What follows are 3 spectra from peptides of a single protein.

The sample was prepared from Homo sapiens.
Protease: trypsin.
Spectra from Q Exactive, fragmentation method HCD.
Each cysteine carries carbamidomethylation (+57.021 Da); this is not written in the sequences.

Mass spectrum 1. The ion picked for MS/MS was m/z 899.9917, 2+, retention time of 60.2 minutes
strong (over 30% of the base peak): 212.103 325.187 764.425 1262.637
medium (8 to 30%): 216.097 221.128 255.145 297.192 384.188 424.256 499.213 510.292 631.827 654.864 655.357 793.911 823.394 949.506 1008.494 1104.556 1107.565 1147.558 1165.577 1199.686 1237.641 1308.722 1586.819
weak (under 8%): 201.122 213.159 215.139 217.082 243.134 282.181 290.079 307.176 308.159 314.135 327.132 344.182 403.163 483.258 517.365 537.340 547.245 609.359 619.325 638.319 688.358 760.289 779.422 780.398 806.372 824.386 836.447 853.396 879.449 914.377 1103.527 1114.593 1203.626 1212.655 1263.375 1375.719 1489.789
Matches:
  VIPNLPSEGQPALVEVH (very strong)
Assignments: b2 213.159 | y2 255.145 | internal PAL 282.181 | internal PSE 314.135 | internal IPN 325.187 | y3 384.188 | b4 424.256 | y4 483.258 | internal PSEGQ 499.213 | internal PALVE 510.292 | b5 537.340 | internal PALVEV 609.359 | y12^2 631.827 | y13^2 688.358 | y7 764.425 | y15^2 793.911 | y9 949.506 | b11-18 1114.593 | y11-18 1147.558 | y11 1165.577 | b12 1203.626 | y12 1262.637 | y13 1375.719 | y15 1586.819

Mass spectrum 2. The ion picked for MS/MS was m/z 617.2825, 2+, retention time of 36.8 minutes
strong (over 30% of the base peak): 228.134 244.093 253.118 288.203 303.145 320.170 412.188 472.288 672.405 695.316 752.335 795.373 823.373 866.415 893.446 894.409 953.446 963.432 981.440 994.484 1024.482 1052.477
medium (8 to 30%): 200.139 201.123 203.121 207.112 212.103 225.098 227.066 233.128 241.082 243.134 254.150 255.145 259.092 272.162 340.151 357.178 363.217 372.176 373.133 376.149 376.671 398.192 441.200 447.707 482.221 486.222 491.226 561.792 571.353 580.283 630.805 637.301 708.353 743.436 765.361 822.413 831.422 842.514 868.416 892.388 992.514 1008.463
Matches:
  YRPYDGAASAY (very strong)
Assignments: internal DGA 244.093 | y2 253.118 | b2-17 303.145 | b2 320.170 | y3 340.151 | internal PYD 376.149 | b6^2 376.671 | b7^2 412.188 | b8^2 447.707 | y5 482.221 | b9^2 491.226 | b4 580.283 | b5 695.316 | b6 752.335 | a7 795.373 | b7 823.373 | a8 866.415 | b8 894.409 | a9 953.446 | b9-18 963.432 | b9 981.440 | a10 1024.482 | b10 1052.477

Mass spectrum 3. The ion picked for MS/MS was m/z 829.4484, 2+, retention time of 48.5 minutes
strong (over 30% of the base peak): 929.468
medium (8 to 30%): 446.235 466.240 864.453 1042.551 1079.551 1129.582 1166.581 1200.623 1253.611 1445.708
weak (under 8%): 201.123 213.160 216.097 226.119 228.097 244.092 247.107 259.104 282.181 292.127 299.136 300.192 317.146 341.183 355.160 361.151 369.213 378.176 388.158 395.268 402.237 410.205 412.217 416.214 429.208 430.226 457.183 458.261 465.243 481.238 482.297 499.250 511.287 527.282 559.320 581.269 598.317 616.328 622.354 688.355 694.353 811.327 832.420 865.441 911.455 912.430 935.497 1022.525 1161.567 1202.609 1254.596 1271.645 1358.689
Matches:
  VLSSAASLPGSELPSSR (very strong)
Assignments: internal LS 201.123 | b2 213.160 | b3-18 282.181 | b3 300.192 | internal SSAA 317.146 | b4-18 369.213 | y4-17 429.208 | y4 446.235 | b5 458.261 | y9^2 465.243 | b6-18 511.287 | y5 559.320 | b7-18 598.317 | b7 616.328 | y6 688.355 | y8 832.420 | y9-18 911.455 | y9 929.468 | y10 1042.551 | y11 1129.582 | y12 1200.623 | y13 1271.645 | y14 1358.689 | y15 1445.708

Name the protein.
Protein transport protein Sec16A (SEC16A, O15027).